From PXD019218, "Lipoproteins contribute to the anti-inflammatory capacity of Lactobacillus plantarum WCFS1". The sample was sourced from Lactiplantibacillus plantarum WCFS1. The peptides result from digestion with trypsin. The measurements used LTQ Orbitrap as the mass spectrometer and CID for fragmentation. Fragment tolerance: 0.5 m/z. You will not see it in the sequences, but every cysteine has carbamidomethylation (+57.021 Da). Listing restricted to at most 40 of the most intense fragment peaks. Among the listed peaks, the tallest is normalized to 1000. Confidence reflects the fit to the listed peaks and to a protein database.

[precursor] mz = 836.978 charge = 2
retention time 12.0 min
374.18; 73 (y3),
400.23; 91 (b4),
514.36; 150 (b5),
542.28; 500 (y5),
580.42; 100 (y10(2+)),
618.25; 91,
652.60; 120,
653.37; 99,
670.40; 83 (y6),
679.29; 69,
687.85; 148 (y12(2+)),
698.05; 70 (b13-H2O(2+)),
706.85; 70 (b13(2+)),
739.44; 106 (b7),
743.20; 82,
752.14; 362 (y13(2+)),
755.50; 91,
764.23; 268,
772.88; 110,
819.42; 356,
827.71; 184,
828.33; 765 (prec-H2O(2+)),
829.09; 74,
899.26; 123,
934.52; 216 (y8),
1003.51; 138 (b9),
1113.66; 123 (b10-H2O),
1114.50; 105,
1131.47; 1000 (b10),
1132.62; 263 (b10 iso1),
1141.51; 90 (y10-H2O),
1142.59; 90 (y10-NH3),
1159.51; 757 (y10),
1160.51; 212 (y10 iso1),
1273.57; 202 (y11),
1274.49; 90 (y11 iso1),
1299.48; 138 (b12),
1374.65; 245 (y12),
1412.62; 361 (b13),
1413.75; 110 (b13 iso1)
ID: VAKTNPKTYQPALNK (0.99)
Formula: C75H125N21O22; Calculated monoisotopic mass: 1671.9308 Da; Share of listed intensity explained: 79%; Backbone bonds with an ion: 9 of 14; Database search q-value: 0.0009; Species: Lactiplantibacillus plantarum; Residues the ladder does not order: V1-A2, P6-K7, T8-Y9, P11-A12, N14-K15